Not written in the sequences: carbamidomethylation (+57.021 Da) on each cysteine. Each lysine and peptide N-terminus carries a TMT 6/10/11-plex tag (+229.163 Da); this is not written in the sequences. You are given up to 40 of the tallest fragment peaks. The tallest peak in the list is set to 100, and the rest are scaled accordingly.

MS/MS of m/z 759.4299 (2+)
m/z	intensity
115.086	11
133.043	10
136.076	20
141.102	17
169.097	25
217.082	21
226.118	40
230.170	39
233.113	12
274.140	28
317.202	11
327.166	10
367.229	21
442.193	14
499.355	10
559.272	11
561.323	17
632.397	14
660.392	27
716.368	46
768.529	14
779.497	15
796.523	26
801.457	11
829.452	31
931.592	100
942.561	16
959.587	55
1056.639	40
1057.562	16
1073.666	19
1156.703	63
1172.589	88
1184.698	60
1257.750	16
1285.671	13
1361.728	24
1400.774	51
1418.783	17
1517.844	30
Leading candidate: LRPLSYPQTDV, 99%
PTMs: only the fixed ones; Formula: C66[13C]4H113N16[15N]O20; Calculated monoisotopic mass: 1516.8452 Da; Precursor error: +0.0 ppm; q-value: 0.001; Order not shown by the fragments: L1-R2, P3-S5
Peak identities:
136.076: imm. Y
230.170: tag ion
233.113: y2
327.166: internal PQT
442.193: internal PQTD
499.355: b2
559.272: y5
768.529: a5
779.497: b5-NH3
796.523: b5
931.592: a6
942.561: b6-NH3
959.587: b6
1056.639: b7
1156.703: a8
1184.698: b8
1400.774: b10
1517.844: p

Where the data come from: Species of origin: Homo sapiens. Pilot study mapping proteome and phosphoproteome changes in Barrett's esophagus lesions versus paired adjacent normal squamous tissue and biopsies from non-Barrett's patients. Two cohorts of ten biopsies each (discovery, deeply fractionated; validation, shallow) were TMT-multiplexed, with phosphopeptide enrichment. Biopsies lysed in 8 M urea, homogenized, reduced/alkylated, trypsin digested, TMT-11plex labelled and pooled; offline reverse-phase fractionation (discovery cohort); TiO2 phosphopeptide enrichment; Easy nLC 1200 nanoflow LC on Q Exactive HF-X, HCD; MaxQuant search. Sample conditions: material: esophageal biopsy; multiplexed: Barrett's esophagus, paired adjacent normal and non-Barrett's control biopsies. Digestion: trypsin. Note that the instrument was Q Exactive HF-X. Charge deconvolution was applied to those fragments whose charge was readable.